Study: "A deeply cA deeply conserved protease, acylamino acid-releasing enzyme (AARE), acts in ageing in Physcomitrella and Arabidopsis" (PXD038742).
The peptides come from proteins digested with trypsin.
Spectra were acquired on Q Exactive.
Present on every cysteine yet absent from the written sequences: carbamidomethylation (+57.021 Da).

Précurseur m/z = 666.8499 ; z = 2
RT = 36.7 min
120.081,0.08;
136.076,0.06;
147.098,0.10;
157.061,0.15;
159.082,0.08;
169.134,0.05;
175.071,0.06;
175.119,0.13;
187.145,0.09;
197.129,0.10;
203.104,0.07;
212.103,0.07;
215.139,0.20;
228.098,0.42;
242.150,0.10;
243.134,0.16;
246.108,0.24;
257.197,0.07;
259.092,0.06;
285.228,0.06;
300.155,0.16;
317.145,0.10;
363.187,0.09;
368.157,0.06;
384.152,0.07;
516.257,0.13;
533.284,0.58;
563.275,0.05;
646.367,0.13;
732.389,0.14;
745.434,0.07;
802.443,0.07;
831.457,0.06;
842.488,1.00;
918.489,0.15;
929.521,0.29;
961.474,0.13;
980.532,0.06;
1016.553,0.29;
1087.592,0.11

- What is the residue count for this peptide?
  Its length is 13 residues.

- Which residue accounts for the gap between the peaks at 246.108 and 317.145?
  The peaks are 71.037 apart, matching alanine (A) with residue mass 71.037.

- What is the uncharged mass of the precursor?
  Taking the proton mass 1.00728 off the m/z and then multiplying by 2 gives 1331.685 Da.

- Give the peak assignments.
  175.12 [y1 +R], 533.28 [y4 +PNF], 646.37 [y5 +I], 745.43 [y6 +V], 842.49 [y7 +P], 929.52 [y8 +S], 1016.55 [y9 +S], 1087.59 [y10 +A], 175.07 [b2 +SS], 246.11 [b3 +A], 317.15 [b4 +A], 516.26 [y4-NH3], 157.06 [b2-H2O], 228.10 [b3-H2O], 169.13 [int(PV-CO)], 197.13 [int(PV)], 212.10 [int(PN)], 120.08 [F immonium]

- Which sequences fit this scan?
  SSAASSPVIPNFR
Probability: 99%
Apparently also in the isolation window: LEGLSVAQAVSEK/2 at m/z 665.86, with 243.13 [b2], 300.16 [b3], 363.19 [y3], 732.39 [y7], 831.46 [y8], 918.49 [y9]